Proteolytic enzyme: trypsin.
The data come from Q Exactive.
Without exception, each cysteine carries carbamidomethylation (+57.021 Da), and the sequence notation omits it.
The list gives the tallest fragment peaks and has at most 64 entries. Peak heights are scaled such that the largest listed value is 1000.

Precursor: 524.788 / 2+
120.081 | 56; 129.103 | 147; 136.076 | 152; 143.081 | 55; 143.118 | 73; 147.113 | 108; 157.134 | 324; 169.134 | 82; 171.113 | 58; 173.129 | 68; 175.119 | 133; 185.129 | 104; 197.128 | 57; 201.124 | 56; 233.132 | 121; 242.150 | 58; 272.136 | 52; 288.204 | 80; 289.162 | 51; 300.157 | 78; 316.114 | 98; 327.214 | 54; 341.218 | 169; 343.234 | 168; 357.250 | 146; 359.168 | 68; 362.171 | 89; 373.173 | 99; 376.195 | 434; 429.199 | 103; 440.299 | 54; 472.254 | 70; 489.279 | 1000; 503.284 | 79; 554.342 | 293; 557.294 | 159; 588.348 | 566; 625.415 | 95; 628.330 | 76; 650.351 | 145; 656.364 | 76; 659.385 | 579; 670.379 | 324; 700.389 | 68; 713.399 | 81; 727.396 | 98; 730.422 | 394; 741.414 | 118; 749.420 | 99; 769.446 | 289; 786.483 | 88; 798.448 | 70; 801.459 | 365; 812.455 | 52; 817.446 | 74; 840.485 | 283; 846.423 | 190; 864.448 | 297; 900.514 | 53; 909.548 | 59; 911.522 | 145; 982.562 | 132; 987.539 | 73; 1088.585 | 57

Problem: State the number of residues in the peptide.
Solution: 9 residues long.

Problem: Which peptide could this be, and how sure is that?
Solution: AIDVFLQDK (0.99)

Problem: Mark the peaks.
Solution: y1 (147.11), y4 (503.28), y5 (650.35), y6 (749.42), y7 (864.45), b2 (185.13), b3 (300.16), b6 (659.39), y1-H2O (129.10), y3-NH3 (373.17), a2 (157.13), internal DVF (362.17), imm. F (120.08)
Looks chimeric with: IKDEALVAAAVLSNR (3+, m/z 523.97): y1 (175.12), y2 (289.16), y3 (376.20), y4 (489.28), b5 (557.29), y5 (588.35), b6 (670.38), y7 (730.42), b7 (769.45), y8 (801.46), b8 (840.49), b9 (911.52), b10 (982.56)